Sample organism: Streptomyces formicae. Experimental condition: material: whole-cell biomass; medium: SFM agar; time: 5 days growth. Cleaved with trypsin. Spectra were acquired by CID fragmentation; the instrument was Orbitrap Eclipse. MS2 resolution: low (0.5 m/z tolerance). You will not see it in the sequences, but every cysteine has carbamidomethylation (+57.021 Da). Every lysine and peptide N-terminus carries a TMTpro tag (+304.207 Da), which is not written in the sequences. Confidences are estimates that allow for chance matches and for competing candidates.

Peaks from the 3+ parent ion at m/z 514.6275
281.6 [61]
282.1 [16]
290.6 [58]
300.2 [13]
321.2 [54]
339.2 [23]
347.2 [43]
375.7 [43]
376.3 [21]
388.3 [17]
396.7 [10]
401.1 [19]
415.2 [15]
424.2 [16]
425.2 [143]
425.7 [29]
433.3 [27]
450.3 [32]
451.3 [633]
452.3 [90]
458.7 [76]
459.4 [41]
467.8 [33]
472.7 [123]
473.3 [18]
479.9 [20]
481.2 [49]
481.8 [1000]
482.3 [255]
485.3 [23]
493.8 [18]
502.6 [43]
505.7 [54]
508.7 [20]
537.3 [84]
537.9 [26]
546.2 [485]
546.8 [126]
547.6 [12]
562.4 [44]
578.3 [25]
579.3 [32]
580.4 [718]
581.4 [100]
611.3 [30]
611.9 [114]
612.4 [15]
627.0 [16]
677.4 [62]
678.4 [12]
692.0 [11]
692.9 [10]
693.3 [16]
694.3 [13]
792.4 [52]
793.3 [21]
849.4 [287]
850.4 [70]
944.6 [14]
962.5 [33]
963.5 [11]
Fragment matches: y1 at 451.3, y2 at 580.4, y2²⁺ at 290.6, y3²⁺ at 347.2, y4²⁺ at 375.7, b1 at 376.3, b3 at 578.3, b4 at 677.4, b4²⁺ at 339.2, b5 at 792.4, b6 at 849.4, b6²⁺ at 425.2, b7 at 962.5, b7²⁺ at 481.8, b8²⁺ at 546.2, y2-H2O at 562.4, b7-H2O²⁺ at 472.7, b8-H2O²⁺ at 537.3, y1 M+1 at 452.3, y2 M+1 at 581.4, b4 M+1 at 678.4, b5 M+1 at 793.3, b6 M+1 at 850.4, b7 M+1 at 963.5
Sequence: ASDVDGLEK
Est. probability: 0.99
Not ruled out: none in contention
Formula: C54[13C]14H114N12[15N]4O23
Calculated mass: 1540.8594 Da
Precursor error: +0.8 ppm
Matched intensity: 75%
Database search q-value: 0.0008